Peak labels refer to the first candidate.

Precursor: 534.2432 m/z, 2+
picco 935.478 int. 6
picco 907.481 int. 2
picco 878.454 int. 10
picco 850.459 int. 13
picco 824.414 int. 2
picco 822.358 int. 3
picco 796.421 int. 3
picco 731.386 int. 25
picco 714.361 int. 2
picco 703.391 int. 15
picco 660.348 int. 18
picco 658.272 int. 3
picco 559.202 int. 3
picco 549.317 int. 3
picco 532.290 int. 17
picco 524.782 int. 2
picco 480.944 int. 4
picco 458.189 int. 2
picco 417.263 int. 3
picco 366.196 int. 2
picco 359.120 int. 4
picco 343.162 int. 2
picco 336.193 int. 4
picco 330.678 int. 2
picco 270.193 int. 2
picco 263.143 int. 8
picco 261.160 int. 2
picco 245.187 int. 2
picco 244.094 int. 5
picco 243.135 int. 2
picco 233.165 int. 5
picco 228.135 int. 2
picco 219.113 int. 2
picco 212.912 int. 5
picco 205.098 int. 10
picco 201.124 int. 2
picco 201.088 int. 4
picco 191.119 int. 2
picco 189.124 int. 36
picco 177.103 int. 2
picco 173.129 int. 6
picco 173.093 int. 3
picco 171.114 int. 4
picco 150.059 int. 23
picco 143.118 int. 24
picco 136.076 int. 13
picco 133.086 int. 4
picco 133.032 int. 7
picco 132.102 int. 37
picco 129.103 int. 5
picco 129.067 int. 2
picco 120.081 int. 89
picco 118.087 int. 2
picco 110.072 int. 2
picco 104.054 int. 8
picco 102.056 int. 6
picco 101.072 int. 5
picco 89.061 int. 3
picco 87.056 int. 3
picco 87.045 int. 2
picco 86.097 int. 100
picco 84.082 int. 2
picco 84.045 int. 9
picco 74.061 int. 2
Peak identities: 84.045 [immonium E-H2O], 86.097 [immonium L/I], 101.072 [immonium Q], 102.056 [immonium E], 104.054 [immonium M], 120.081 [immonium F], 150.059 [y1], 173.093 [a2], 201.088 [b2], 228.135 [internal-QV], 233.165 [internal-FL-CO], 244.094 [internal-DQ], 261.160 [internal-FL], 263.143 [y2], 343.162 [internal-DQV], 359.120 [internal-DDQ], 458.189 [internal-DDQV], 559.202 [b5], 658.272 [b6]
Match: AEDDQVFLM - medium
Precursor neutral mass: 1066.472 Da

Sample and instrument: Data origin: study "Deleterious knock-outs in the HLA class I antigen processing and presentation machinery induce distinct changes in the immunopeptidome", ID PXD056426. Sample species: Homo sapiens. The study examines how knocking out single genes of the HLA class I antigen processing and presentation machinery (B2M, TAP1, TAP2, TAPBP, IRF2, PDIA3, ERAP1, GANAB, SPPL3, CANX, CALR) in isogenic HAP1 cells changes the presented immunopeptidome compared with wild type cells. Three biological replicates per clone were immunoprecipitated for HLA-I peptides and measured by DDA and DIA, alongside shotgun proteomics. Sample conditions: strain: HAP1; material: cultured cells; extract: HLA class I immunopeptides (W6/32 immunoprecipitation). No protease was added before measurement. Acquisition: HCD on Q Exactive HF.